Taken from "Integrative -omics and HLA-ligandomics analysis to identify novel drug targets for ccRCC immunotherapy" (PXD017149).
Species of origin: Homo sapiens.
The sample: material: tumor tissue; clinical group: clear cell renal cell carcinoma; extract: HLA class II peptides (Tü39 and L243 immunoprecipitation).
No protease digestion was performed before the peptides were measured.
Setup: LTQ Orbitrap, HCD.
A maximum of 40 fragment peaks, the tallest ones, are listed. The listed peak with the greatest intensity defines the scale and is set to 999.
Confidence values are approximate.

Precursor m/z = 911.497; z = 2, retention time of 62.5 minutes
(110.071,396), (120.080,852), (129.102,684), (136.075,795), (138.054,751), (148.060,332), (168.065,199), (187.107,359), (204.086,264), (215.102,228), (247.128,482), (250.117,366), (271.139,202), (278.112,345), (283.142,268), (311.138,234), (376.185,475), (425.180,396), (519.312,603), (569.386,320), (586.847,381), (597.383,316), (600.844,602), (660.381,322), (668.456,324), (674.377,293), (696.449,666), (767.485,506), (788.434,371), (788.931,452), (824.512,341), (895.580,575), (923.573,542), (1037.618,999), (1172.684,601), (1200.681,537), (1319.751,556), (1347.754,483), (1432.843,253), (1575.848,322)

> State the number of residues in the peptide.
It contains 16 residues.

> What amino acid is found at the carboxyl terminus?
Glutamate, i.e. E.

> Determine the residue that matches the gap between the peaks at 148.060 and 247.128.
A residue mass of 99.068, that of valine (V), matches the observed gap of 99.068.

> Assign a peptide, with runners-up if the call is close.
{"ARKQIVAGVNYFLDVE": "99%"}

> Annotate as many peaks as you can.
148.060,y1
247.128,y2
597.383,b5
696.449,b6
767.485,b7
824.512,b8
923.573,b9
1037.618,b10
519.312,b10++
1200.681,b11
600.844,b11++
1347.754,b12
674.377,b12++
1575.848,b14
788.434,b14++
569.386,a5
668.456,a6
895.580,a9
1172.684,a11
1319.751,a12
187.107,DV-CO internal
215.102,DV internal
250.117,NY-CO internal
271.139,GVN internal
278.112,NY internal
283.142,YF-CO internal
311.138,YF internal
376.185,FLD internal
425.180,NYF internal
120.080,Imm-F
136.075,Imm-Y
788.931,b14++ iso1

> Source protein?
Cystatin-C (CST3, P01034), residues 78 to 93.

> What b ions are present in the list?
b5, b6, b7, b8, b9, b10, b11, b12 and b14.

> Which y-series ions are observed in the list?
y1 and y2.